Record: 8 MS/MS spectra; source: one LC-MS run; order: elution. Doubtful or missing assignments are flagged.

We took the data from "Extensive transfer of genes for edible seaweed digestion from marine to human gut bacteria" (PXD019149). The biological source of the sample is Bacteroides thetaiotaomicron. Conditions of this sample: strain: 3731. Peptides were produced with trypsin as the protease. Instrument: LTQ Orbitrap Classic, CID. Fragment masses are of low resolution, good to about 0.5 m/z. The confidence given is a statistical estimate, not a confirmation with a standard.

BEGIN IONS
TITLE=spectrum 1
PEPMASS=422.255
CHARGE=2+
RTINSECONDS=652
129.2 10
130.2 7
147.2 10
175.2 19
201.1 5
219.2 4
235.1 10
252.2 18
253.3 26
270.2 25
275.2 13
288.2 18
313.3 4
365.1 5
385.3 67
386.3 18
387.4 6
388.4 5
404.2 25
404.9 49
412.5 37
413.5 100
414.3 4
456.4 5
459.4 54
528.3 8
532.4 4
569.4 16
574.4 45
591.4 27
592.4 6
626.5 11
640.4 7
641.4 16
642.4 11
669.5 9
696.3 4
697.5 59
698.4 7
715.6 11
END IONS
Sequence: LRN(deam)AIGAK [0.99]
Bond coverage: 6 of 7
Organism: Bacteroides thetaiotaomicron
Marked peaks: [(129.2, "y1-18"), (147.2, "y1"), (201.1, "y2-17"), (252.2, "b2-18"), (253.3, "b2-17"), (270.2, "b2"), (275.2, "y3"), (385.3, "b3"), (386.3, "b3+i"), (413.5, "precursor-18^2"), (456.4, "b4"), (459.4, "y5"), (569.4, "b5"), (574.4, "y6"), (626.5, "b6"), (669.5, "a7"), (697.5, "b7"), (698.4, "b7+i")]

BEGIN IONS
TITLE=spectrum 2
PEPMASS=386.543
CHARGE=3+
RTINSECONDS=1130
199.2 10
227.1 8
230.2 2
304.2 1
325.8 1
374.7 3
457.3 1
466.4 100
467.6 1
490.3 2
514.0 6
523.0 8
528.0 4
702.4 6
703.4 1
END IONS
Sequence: LITKPN(deam)GEER [0.90]
Bond coverage: 5 of 9
Organism: Bacteroides thetaiotaomicron
Marked peaks: [(199.2, "a2"), (227.1, "b2"), (304.2, "y2"), (466.4, "y8^2"), (490.3, "y4"), (514.0, "y9-18^2"), (523.0, "y9^2"), (702.4, "y6"), (703.4, "y6+i")]

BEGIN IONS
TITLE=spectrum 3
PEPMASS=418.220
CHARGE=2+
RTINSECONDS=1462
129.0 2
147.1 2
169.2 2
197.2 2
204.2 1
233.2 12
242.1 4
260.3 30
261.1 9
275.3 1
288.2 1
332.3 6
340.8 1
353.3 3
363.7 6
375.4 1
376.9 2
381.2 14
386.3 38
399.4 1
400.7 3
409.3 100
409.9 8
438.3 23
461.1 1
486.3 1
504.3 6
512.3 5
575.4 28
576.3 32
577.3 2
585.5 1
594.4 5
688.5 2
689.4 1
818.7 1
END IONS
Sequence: FLNEQGK [0.90]
Bond coverage: 3 of 6
Marked peaks: [(204.2, "y2"), (233.2, "a2"), (332.3, "y3"), (409.3, "precursor-18^2"), (486.3, "b4-18"), (504.3, "b4"), (575.4, "y5")]

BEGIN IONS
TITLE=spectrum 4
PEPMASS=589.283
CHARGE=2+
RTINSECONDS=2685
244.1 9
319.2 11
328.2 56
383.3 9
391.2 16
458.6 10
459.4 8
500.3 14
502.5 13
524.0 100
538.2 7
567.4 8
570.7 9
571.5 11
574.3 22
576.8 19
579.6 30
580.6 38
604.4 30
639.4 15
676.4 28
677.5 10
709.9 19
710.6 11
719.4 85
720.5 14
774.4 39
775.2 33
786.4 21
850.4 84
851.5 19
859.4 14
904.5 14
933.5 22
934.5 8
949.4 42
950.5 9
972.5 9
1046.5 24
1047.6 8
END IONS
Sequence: MPVMN(deam)GLDATK [0.99]
Bond coverage: 6 of 10
Organism: Bacteroides thetaiotaomicron
Marked peaks: [(319.2, "y3"), (328.2, "b3"), (524.0, "y10^2"), (574.3, "b5"), (580.6, "precursor-18^2"), (604.4, "y6"), (719.4, "y7"), (720.5, "y7+i"), (850.4, "y8"), (851.5, "y8+i"), (859.4, "b8"), (949.4, "y9"), (950.5, "y9+i"), (1046.5, "y10"), (1047.6, "y10+i")]

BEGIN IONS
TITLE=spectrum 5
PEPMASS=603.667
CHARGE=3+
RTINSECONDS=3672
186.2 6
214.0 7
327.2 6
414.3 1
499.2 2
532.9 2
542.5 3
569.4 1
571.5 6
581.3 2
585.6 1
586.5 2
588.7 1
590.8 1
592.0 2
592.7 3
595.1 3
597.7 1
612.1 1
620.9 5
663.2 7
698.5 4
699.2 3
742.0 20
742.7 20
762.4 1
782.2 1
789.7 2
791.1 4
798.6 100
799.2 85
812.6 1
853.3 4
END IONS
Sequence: NVISALQSGGN(deam)TLHGVLK [0.70]
Marked peaks: [(186.2, "a2"), (214.0, "b2"), (327.2, "b3"), (532.9, "y16^3"), (542.5, "y11^2"), (663.2, "y13^2"), (742.0, "y15^2"), (798.6, "y16^2")]

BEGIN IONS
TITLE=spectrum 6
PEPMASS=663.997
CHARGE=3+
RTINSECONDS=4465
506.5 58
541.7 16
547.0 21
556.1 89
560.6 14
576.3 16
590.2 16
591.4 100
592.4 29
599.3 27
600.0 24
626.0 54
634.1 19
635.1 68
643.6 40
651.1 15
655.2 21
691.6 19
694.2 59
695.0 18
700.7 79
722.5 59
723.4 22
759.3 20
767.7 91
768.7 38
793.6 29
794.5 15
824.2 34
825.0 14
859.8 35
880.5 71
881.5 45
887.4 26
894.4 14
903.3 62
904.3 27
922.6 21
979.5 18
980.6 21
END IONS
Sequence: FGHIN(deam)AQEIVSAMPEFAK [0.65]; FGHINAQ(deam)EIVSAMPEFAK [0.20]
Organism: Bacteroides thetaiotaomicron
Marked peaks, assuming the first: [(506.5, "b9^2"), (547.0, "y10^2 or b10-18^2"), (556.1, "b10^2"), (591.4, "y5"), (592.4, "y5+i"), (599.3, "b11^2"), (635.1, "b12^2"), (691.6, "b13-18^2"), (700.7, "b13^2"), (722.5, "y6"), (723.4, "y6+i"), (793.6, "y7"), (794.5, "y7+i"), (880.5, "y8"), (881.5, "y8+i"), (887.4, "b16^2"), (979.5, "y9")]

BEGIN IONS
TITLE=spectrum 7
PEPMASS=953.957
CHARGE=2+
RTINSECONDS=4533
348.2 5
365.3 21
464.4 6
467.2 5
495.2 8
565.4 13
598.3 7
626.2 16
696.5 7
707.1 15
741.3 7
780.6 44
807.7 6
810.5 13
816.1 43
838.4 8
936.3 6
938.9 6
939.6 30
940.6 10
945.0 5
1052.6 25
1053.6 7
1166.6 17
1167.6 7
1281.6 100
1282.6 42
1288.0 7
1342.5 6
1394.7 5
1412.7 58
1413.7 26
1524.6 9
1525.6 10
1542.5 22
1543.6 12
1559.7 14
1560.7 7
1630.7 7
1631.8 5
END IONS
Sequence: YLAFMN(deam)NIENMTVFAK [0.90]; YLAFMNN(deam)IENMTVFAK [0.05]
Bond coverage: 12 of 15
Organism: Bacteroides thetaiotaomicron
Marked peaks, assuming the first: [(365.3, "y3"), (464.4, "y4"), (467.2, "a4"), (495.2, "b4"), (565.4, "y5"), (598.3, "a5"), (626.2, "b5"), (696.5, "y6"), (707.1, "y12^2"), (741.3, "b6"), (780.6, "y13^2"), (810.5, "y7"), (816.1, "y14^2"), (838.4, "b7-17"), (939.6, "y8"), (940.6, "y8+i"), (945.0, "precursor-18^2"), (1052.6, "y9"), (1053.6, "y9+i"), (1166.6, "y10"), (1167.6, "y10+i"), (1281.6, "y11"), (1282.6, "y11+i"), (1342.5, "b11"), (1394.7, "y12-18"), (1412.7, "y12"), (1413.7, "y12+i"), (1524.6, "b13-18"), (1525.6, "b13-17"), (1559.7, "y13"), (1560.7, "y13+i"), (1630.7, "y14"), (1631.8, "y14+i")]

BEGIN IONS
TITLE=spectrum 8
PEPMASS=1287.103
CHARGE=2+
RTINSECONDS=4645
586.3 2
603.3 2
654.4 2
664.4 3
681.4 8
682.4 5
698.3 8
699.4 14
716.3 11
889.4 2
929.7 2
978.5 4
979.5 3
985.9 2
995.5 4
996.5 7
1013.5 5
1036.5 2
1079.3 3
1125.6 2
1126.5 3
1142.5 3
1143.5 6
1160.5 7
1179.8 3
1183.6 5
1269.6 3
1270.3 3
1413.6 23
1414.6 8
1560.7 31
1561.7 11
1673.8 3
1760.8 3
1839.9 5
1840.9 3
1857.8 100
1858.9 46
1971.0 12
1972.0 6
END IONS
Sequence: TNSNWLPSIFN(deam)DFFENEWLAK [0.95]
Bond coverage: 10 of 20
Organism: Bacteroides thetaiotaomicron
Marked peaks: [(586.3, "b5-17"), (603.3, "b5"), (698.3, "b6-18"), (699.4, "b6-17"), (716.3, "b6"), (889.4, "y7"), (985.9, "y16^2"), (995.5, "b9-18"), (996.5, "b9-17"), (1013.5, "b9"), (1036.5, "y8"), (1142.5, "b10-18"), (1143.5, "b10-17"), (1160.5, "b10"), (1179.8, "y19^2"), (1183.6, "y9"), (1413.6, "y11"), (1414.6, "y11+i"), (1560.7, "y12"), (1561.7, "y12+i"), (1673.8, "y13"), (1760.8, "y14"), (1839.9, "y15-18"), (1857.8, "y15"), (1858.9, "y15+i"), (1971.0, "y16"), (1972.0, "y16+i")]